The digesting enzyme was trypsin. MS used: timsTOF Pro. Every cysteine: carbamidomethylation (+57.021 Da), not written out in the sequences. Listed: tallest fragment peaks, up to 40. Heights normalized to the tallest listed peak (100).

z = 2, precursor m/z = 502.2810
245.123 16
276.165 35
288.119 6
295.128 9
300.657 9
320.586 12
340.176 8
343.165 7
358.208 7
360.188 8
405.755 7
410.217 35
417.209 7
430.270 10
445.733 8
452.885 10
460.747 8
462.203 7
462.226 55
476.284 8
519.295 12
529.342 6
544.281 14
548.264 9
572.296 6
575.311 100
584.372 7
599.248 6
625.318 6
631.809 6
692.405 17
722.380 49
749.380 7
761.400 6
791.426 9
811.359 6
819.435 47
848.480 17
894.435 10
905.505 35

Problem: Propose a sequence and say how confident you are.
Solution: LAPFLADTR
ID confidence: 99%

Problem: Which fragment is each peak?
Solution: 575.31 (y5), 462.23 (y4), 722.38 (y6), 819.44 (y7), 410.22 (y7(2+)), 276.17 (y2), 445.73 (y8(2+)), 358.21 (internal PFL), 288.12 (internal ADT)

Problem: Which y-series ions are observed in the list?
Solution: y2, y4, y5, y6, y7 and y8.

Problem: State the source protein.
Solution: Methyltransferase (CCNA_02339, A0A0H3C9K3), residues 98 to 106.

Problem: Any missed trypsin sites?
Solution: No.

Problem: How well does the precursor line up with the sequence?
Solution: Theoretical m/z = 502.2822, thus error = -2.4 ppm.